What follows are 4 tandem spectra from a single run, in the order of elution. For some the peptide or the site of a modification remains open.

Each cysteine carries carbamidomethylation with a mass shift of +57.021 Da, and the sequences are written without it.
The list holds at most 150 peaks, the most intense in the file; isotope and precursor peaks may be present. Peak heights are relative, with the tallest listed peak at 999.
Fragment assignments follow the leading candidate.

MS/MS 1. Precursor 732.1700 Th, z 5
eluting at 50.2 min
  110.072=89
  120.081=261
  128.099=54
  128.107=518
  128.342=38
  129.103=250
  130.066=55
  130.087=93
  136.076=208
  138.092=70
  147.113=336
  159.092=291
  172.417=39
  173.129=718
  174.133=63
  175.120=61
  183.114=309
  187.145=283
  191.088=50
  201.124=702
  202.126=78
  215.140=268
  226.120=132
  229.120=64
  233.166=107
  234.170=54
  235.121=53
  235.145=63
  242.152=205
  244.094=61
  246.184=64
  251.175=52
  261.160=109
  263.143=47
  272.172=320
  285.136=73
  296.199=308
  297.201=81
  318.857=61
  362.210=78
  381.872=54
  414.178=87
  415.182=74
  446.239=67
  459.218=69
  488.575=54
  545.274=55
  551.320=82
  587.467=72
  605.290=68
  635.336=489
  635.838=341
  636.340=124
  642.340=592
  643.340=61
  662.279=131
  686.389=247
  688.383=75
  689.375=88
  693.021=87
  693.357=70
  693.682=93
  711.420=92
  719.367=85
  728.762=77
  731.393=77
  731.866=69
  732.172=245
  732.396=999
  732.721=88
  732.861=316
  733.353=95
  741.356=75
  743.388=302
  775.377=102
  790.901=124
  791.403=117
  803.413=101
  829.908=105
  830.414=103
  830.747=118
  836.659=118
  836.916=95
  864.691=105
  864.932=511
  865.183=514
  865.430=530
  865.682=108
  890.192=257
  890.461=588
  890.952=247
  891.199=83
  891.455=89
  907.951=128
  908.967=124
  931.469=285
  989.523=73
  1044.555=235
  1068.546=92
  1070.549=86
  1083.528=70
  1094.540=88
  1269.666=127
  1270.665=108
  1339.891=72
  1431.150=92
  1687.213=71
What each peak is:
ion	m/z
y(1)	147.113
y(2)	246.184
y(5)	551.320
y(6)	688.383
y(7)	803.413
y(8)	931.469
y(9)	1044.555
y(11)	1269.666
y(11)++	635.336
y(15)++	864.932
b(2)	201.124
b(6)	711.420
b(9)	1068.546
b(13)++	790.901
b(15)++	907.951
y(1)-H2O	129.103
y(1)-NH3	130.087
y(12)-H2O++	719.367
y(19)-NH3++	1094.540
b(2)-H2O	183.114
b(3)-H2O	296.199
a(2)	173.129
internal TL-CO	187.145
internal TL	215.140
internal PQ	226.120
internal EV	229.120
internal LF-CO	233.166
internal PH	235.121
internal QL	242.152
internal NE	244.094
internal LF	261.160
internal FH	285.136
internal TLF	362.210
internal FHE	414.178
immonium H	110.072
immonium F	120.081
immonium W	159.092
a(2) 13C	174.133
b(2) 13C	202.126
b(3)-H2O 13C	297.201
y(11)++ 13C	635.838
y(11)++ 13C2	636.340
b(13)++ 13C	791.403
y(15)++ 13C	865.430
y(11) 13C	1270.665
Top hit: VTLFLHNNEVFHEPHIADSWPQLQDHFSAVK selected as M+1
Match probability: 90%
Other contenders: nothing close
Elemental formula: C169H243N45O47

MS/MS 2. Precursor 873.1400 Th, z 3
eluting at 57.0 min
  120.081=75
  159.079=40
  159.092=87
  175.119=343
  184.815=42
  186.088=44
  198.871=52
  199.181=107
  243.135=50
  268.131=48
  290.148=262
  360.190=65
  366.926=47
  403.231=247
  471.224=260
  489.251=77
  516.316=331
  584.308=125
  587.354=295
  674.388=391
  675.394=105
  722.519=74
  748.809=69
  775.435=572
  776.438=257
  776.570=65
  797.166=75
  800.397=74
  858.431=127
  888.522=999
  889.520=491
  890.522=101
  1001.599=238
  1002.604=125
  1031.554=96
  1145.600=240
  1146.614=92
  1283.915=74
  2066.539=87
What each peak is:
ion	m/z
y(1)	175.119
y(2)	290.148
y(3)	403.231
y(4)	516.316
y(5)	587.354
y(6)	674.388
y(7)	775.435
y(8)	888.522
y(9)	1001.599
b(10)	1031.554
b(11)	1145.600
b(8)-NH3	800.397
a(2)	199.181
internal TG	159.079
internal GQ	186.088
internal PSTGQ	471.224
internal PSTGQI	584.308
immonium F	120.081
y(6) 13C	675.394
y(7) 13C	776.438
y(8) 13C	889.520
y(8) 13C2	890.522
y(9) 13C	1002.604
Top hit: IIGGNSQFTINPSTGQIITSALLDR selected as M+1
Match probability: 90%
Other contenders: nothing close
Elemental formula: C114H190N32O38

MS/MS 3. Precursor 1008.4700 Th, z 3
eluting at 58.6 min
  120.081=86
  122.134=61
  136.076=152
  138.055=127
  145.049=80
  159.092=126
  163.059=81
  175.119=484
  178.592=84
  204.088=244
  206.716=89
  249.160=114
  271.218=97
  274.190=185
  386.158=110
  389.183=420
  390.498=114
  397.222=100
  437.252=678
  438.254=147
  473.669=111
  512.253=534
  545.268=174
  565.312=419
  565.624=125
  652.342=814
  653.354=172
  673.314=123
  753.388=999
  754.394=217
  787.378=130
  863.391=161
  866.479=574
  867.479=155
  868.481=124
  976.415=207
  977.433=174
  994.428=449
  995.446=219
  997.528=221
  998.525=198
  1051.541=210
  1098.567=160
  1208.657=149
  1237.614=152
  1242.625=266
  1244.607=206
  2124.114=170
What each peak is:
ion	m/z
y(1)	175.119
y(2)	274.190
y(3)	437.252
y(4)	565.312
y(5)	652.342
y(6)	753.388
y(7)	866.479
y(8)	997.528
y(9)	1098.567
y(11)	1242.625
b(3)	389.183
b(5)	545.268
b(9)	863.391
b(10)	994.428
b(10)-H2O	976.415
internal PLW	397.222
internal PLWD	512.253
immonium F	120.081
immonium Y	136.076
immonium W	159.092
y(3) 13C	438.254
y(6) 13C	754.394
y(7) 13C	867.479
y(7) 13C2	868.481
y(8) 13C	998.525
Top hit: PYQGVGSSSMPLWDFQ[Deamidated]GSTMLTSQYVR
Match probability: 75%
Other contenders: PYQGVGSSSMPLWDFQGSTMLTSQYVR selected as M+1 (confidence 20%)
A deamidated peptide is hard to tell from a heavier isotope of the unmodified one.

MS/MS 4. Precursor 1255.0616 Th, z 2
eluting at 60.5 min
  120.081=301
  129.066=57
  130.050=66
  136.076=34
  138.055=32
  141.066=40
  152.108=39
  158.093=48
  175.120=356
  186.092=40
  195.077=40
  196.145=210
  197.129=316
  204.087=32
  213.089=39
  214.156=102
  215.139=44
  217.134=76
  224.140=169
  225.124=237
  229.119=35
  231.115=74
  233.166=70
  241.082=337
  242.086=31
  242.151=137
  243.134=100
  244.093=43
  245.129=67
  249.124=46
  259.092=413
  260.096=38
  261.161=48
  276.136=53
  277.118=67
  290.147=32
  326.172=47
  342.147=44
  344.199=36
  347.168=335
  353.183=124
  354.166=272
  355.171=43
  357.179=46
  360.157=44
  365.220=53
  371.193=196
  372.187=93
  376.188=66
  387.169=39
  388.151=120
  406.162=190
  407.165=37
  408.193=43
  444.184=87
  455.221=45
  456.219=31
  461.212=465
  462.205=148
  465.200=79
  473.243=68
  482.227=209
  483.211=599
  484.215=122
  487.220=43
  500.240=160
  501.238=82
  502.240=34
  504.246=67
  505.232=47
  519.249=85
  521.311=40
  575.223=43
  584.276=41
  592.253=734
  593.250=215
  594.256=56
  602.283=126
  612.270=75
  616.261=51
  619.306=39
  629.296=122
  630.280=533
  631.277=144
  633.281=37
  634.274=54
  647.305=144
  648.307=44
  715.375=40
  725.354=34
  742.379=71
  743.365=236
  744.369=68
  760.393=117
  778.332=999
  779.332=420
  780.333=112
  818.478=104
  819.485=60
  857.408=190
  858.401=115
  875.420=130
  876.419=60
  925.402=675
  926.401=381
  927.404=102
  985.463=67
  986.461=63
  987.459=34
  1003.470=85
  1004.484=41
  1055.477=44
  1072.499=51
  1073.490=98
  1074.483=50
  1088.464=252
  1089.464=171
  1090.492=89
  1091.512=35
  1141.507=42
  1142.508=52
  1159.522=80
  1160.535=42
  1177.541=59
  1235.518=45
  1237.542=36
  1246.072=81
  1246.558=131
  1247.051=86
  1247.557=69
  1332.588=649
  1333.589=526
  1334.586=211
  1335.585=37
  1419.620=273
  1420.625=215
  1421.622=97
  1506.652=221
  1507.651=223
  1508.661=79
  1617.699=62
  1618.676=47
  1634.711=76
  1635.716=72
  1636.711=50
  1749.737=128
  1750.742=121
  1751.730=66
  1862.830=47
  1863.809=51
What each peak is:
ion	m/z
y(1)	175.120
y(2)	290.147
y(3)	347.168
y(4)	461.212
y(5)	592.253
y(6)	778.332
y(7)	925.402
y(8)	1088.464
y(10)	1332.588
y(11)	1419.620
y(12)	1506.652
y(13)	1634.711
y(14)	1749.737
y(15)	1862.830
b(2)	242.151
b(3)	371.193
b(4)	500.240
b(5)	647.305
b(6)	760.393
b(7)	875.420
b(8)	1003.470
b(10)	1177.541
y(1)-NH3	158.093
y(4)-NH3	444.184
y(5)-NH3	575.223
b(2)-H2O	224.140
b(2)-NH3	225.124
b(3)-H2O	353.183
b(3)-NH3	354.166
b(4)-H2O	482.227
b(4)-NH3	483.211
b(5)-H2O	629.296
b(5)-NH3	630.280
b(6)-H2O	742.379
b(6)-NH3	743.365
b(7)-H2O	857.408
b(8)-H2O	985.463
b(9)-H2O	1072.499
b(9)-NH3	1073.490
b(10)-H2O	1159.522
a(2)	214.156
a(5)	619.306
p-NH3++	1246.558
internal LE-CO	215.139
internal PF-CO	217.134
internal LN[Deamidated]	229.119
internal FL-CO	233.166
internal EE-H2O	241.082
internal LE	243.134
internal N[Deamidated]Q	244.093
internal PF	245.129
internal EF-CO	249.124
internal EE	259.092
internal FL	261.161
internal EF	277.118
internal LN[Deamidated]Q	357.179
internal FLN[Deamidated]	376.188
internal EEF-H2O	388.151
internal EEF	406.162
internal PFY	408.193
internal FWM	465.200
internal FLN[Deamidated]Q	504.246
internal EFLN[Deamidated]	505.232
internal LEEF	519.249
immonium F	120.081
immonium Y	136.076
internal EE-H2O 13C	242.086
internal EE 13C	260.096
b(3)-NH3 13C	355.171
internal EEF 13C	407.165
b(4)-NH3 13C	484.215
b(5) 13C	648.307
b(6)-NH3 13C	744.369
y(6) 13C	779.332
y(6) 13C2	780.333
b(7) 13C	876.419
y(7) 13C	926.401
y(7) 13C2	927.404
b(8)-H2O 13C	986.461
b(8)-H2O 13C2	987.459
y(8) 13C	1089.464
b(10)-H2O 13C	1160.535
p-NH3++ 13C	1247.051
p-NH3++ 13C2	1247.557
y(10) 13C	1333.589
y(10) 13C2	1334.586
y(10) 13C3	1335.585
y(11) 13C	1420.625
y(11) 13C2	1421.622
y(12) 13C	1507.651
y(12) 13C2	1508.661
y(13) 13C	1635.716
y(13) 13C2	1636.711
y(14) 13C	1750.742
Top hit: QLEEFLN[Deamidated]QSSPFYFWMNGDR
Match probability: 99%
Other contenders: nothing close
Elemental formula: C115H157N27O35S

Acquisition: The sample was obtained from Homo sapiens. The proteins underwent trypsin digestion. The peptide ions were fragmented by HCD.